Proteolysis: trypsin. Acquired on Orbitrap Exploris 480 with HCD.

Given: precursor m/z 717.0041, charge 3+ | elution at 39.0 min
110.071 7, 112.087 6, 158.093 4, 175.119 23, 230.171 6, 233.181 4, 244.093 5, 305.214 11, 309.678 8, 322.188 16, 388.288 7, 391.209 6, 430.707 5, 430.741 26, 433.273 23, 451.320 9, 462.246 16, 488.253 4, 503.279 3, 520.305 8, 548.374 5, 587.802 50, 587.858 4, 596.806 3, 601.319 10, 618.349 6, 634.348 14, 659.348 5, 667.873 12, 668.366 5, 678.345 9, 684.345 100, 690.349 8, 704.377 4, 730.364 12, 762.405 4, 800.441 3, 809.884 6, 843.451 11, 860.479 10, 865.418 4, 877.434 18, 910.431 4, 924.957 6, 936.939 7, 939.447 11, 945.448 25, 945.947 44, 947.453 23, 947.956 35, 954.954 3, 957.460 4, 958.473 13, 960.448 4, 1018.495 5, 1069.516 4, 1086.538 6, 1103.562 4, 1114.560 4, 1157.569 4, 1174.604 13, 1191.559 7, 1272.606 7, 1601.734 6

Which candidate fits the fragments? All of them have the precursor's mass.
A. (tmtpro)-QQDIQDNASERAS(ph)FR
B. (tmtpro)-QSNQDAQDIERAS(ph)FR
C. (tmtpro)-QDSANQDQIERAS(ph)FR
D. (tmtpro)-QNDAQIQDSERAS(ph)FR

The answer is B, (tmtpro)-QSNQDAQDIERAS(ph)FR.

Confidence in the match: 99%
Assigned peaks: 175.119 [y1]; 322.188 [y2]; 433.273 [b1]; 520.305 [b2]; 634.348 [b3]; 762.405 [b4]; 877.434 [b5]; 1191.559 [b8]; 158.093 [y1-NH3]; 391.209 [y3-H3PO4]; 462.246 [y4-H3PO4]; 618.349 [y5-H3PO4]; 309.678 [y5-H3PO4++]; 860.479 [y7-H3PO4]; 430.741 [y7-H3PO4++]; 488.253 [y8-H3PO4++]; 1103.562 [y9-H3PO4]; 1174.604 [y10-H3PO4]; 587.802 [y10-H3PO4++]; 809.884 [y14-H3PO4++]; 503.279 [b2-NH3]; 865.418 [b13-H3PO4++]; 684.345 [precursor-H3PO4+++]; 244.093 [internal QD]; 112.087 [R-NH3 immonium]; 305.214 [cleaved tag]